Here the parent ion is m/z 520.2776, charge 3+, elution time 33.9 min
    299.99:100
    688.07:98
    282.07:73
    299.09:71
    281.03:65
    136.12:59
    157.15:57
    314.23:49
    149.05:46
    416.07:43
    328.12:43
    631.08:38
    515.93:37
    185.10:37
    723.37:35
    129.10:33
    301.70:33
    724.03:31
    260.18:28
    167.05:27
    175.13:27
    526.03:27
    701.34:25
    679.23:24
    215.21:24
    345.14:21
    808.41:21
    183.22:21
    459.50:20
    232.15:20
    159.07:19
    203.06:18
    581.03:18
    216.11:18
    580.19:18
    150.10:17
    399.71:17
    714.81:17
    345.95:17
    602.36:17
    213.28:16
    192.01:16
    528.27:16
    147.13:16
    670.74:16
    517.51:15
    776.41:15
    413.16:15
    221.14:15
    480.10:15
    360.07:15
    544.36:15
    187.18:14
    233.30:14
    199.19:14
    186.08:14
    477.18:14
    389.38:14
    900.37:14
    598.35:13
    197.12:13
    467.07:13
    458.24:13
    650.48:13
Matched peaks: 175.13 y1; 602.36 y5; 301.70 y5(2+); 459.50 y8(2+); 515.93 y9(2+); 580.19 y10(2+); 631.08 y11(2+); 688.07 y12(2+); 723.37 y13(2+); 185.10 b2; 299.09 b3; 528.27 y4-NH3; 167.05 b2-H2O; 157.15 a2 or y1-H2O
Candidate peptides:
* IANTEITVDGDRVR - near certain, 99%
Calculated mass: 1557.8111 Da
Error: -0.1 ppm
Share of listed intensity explained: 30%
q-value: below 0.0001
From protein: UDP-N-acetylenolpyruvoylglucosamine reductase (murB, A0QQZ3)
Measured neutral mass: 1557.811 Da
Order not shown by the fragments: T7-D9, G10-V13

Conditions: Sample origin: Mycolicibacterium smegmatis. The sample: material: whole cells; medium: Middlebrook 7H9; time: mid-exponential phase (OD600 0.8); genotype: wild type. The peptides come from proteins digested with trypsin. MS used: Orbitrap Fusion. Fragment m/z values are accurate only to about 0.5.